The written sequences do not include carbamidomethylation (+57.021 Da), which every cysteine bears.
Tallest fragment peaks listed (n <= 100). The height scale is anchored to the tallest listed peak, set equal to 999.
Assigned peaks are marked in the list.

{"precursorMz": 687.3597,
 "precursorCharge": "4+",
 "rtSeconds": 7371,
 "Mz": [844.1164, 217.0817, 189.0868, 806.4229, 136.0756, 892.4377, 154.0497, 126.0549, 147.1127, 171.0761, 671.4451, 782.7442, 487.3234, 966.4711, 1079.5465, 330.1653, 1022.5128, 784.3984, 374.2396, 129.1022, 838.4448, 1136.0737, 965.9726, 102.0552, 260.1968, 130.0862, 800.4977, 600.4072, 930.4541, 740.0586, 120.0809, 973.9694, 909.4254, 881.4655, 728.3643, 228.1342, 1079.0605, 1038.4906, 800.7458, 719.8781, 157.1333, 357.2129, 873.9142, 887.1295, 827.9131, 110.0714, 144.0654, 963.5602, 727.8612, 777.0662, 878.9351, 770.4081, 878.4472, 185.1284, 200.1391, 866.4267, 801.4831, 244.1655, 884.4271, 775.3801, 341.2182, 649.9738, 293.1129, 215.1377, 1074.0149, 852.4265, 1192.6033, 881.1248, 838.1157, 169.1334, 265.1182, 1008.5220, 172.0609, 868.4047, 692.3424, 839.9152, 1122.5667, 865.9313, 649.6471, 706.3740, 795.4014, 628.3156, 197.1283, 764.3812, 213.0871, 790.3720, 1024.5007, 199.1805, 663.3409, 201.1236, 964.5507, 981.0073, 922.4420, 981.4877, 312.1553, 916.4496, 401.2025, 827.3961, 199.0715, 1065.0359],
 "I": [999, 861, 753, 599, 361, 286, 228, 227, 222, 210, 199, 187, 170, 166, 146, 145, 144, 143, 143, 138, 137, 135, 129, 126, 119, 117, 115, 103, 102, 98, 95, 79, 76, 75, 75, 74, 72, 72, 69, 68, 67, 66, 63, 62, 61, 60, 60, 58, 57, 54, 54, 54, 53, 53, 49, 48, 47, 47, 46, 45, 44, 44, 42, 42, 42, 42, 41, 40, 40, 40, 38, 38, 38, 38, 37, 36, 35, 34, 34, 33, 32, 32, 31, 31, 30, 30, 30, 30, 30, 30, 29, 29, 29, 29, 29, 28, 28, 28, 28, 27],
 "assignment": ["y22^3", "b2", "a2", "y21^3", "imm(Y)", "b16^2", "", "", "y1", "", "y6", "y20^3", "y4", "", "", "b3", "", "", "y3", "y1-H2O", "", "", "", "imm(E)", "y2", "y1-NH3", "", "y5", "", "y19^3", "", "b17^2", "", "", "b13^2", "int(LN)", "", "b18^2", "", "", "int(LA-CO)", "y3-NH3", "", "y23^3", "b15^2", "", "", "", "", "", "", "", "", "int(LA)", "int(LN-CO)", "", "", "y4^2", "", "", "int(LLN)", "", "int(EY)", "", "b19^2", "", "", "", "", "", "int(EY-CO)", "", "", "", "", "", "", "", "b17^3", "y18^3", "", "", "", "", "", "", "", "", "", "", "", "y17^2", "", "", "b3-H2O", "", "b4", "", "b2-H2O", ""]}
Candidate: SELAQTRAEGQRQAQEYEALLNIK (confident, 99%)
Formula: C116H192N36O41
Matched intensity: 62%
Backbone bonds with an ion: 17 of 23
Taxon: Homo sapiens

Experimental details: The sample was sourced from Homo sapiens. Recorded for this sample: method: Q Exactive, LC-MS/MS. The method of fragmentation was HCD.